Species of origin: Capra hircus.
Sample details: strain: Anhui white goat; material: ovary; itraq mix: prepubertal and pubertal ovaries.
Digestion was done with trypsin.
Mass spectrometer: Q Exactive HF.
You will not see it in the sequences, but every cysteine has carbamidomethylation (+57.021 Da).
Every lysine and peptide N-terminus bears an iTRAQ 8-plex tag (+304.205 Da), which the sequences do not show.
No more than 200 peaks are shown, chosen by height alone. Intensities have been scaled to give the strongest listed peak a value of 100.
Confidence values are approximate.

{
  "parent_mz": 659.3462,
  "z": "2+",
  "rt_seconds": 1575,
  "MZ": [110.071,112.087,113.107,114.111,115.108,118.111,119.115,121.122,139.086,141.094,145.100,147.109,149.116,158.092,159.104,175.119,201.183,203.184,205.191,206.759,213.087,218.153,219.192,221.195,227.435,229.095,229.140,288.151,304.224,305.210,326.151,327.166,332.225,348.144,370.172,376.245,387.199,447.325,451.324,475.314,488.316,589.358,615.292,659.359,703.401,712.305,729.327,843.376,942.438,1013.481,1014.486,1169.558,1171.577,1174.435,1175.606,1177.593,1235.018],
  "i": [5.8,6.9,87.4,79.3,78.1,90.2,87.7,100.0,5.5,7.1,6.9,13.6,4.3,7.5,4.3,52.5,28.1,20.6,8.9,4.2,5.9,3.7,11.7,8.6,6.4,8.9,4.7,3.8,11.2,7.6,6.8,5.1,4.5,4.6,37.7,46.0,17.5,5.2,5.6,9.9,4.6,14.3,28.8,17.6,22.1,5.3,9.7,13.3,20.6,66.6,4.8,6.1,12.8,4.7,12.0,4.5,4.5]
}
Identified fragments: 112.087 immonium R-NH3, 113.107 reporter ion, 114.111 reporter ion, 115.108 reporter ion, 118.111 reporter ion, 119.115 reporter ion, 121.122 reporter ion, 158.092 y1-NH3, 175.119 y1, 213.087 internal-PD, 305.210 intact tag, 326.151 internal-PMP, 370.172 y3-NH3, 376.245 b1, 387.199 y3, 447.325 a2, 475.314 b2, 589.358 b3, 615.292 y5, 703.401 b4, 712.305 y6-NH3, 729.327 y6, 843.376 y7, 942.438 y8
Rank 1: AVNNPMPDR
ID confidence: 99%
Alternatives: none close
Intensity explained: 72%
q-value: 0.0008
Species: Capra hircus
Precursor neutral mass: 1316.678 Da